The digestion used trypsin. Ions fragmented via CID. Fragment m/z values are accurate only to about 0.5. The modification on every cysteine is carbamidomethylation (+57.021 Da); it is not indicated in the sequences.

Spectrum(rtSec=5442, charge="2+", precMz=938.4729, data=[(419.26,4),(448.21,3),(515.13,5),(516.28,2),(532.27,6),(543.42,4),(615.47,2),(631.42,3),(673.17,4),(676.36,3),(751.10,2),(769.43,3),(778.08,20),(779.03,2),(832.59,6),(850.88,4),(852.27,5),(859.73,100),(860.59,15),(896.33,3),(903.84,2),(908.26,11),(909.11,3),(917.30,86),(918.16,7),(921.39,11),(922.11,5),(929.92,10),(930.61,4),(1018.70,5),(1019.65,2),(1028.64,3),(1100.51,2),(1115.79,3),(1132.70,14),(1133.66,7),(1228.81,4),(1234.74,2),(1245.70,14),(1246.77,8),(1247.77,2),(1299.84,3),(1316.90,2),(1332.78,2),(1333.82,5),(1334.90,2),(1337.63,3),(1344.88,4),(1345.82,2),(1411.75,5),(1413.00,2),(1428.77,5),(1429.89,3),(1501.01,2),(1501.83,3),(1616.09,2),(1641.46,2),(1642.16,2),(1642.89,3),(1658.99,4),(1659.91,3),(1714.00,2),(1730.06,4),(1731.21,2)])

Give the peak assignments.
b3: 419.26
y4: 448.21
b4: 532.27
b5: 631.42
y12^2: 673.17
y6: 676.36
y14^2: 778.08
y7: 832.59
y15^2: 859.73
precursor-H2O^2: 929.92
y9: 1018.70
y9 isotope: 1019.65
y10-NH3: 1115.79
y10: 1132.70
y10 isotope: 1133.66
y11-NH3: 1228.81
y11: 1245.70
y11 isotope: 1246.77
b11: 1299.84
y12: 1344.88
y12 isotope: 1345.82
b12-NH3: 1411.75
b12: 1428.77
b12 isotope: 1429.89
a13: 1501.83
b14: 1658.99
b14 isotope: 1659.91
b15: 1730.06
b15 isotope: 1731.21

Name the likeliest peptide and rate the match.
[+43.0058]-DYPLVINGERVETEAK - 85%